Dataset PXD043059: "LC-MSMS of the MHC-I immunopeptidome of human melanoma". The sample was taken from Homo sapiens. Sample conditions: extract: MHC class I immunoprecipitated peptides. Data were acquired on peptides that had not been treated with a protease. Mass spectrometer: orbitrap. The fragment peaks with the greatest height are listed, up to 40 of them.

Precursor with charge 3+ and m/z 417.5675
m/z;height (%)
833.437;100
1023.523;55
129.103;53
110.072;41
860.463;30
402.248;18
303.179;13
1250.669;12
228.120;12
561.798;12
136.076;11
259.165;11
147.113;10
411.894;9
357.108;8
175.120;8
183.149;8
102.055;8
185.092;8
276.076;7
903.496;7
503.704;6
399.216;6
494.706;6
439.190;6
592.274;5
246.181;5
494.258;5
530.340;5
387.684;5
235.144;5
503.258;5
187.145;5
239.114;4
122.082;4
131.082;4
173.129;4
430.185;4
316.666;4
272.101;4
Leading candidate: KVYGSGEKVAGR
Estimated probability: 0.99
PTMs: none; Elemental formula: C54H91N17O17; Monoisotopic mass: 1249.6779 Da; Precursor mass error: +2.2 ppm; Share of listed intensity explained: 33%; Bond coverage: 7 of 11; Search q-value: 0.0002; Protein match: Thioredoxin-interacting protein (TXNIP, Q9H3M7); Protein positions: 19-30; Neutral mass: 1249.681 Da; Order taken from the database: G4-E7, A10-G11
Matched peaks: 175.120 = y1 +R | 303.179 = y3 +AG | 402.248 = y4 +V | 530.340 = y5 +K | 860.463 = y9 | 1023.523 = y10 +Y | 561.798 = y11^2 +V | 503.258 = y10-18^2 | 411.894 = prec-17^3 | 102.055 = imm E | 136.076 = imm Y